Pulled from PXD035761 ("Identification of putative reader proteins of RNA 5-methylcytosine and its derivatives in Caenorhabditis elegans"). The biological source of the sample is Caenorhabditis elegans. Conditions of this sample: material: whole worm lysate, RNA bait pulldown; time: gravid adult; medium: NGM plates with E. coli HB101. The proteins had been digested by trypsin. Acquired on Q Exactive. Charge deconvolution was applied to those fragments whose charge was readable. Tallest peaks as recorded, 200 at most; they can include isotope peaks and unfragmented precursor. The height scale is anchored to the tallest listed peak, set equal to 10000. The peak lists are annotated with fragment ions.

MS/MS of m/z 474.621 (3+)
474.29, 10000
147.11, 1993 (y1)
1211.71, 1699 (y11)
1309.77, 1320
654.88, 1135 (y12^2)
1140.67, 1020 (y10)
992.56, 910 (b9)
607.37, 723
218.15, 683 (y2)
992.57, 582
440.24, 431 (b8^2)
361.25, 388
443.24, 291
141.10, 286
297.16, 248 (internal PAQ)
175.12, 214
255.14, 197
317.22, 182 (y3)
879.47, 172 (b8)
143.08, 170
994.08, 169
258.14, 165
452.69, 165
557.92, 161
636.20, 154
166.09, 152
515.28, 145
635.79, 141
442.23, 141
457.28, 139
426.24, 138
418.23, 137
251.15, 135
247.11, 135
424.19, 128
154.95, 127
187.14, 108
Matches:
1) IPAQDRPTIIVAK [very high, 99%]
Cleavages seen: 8 of 12; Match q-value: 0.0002; From protein: Structural maintenance of chromosomes protein 6 homolog smc-6 (smc-6, G5EG17); Residues: 561-573; Taxon: Caenorhabditis elegans; Neutral mass: 1420.841 Da; Residues the ladder does not order: Q4-T8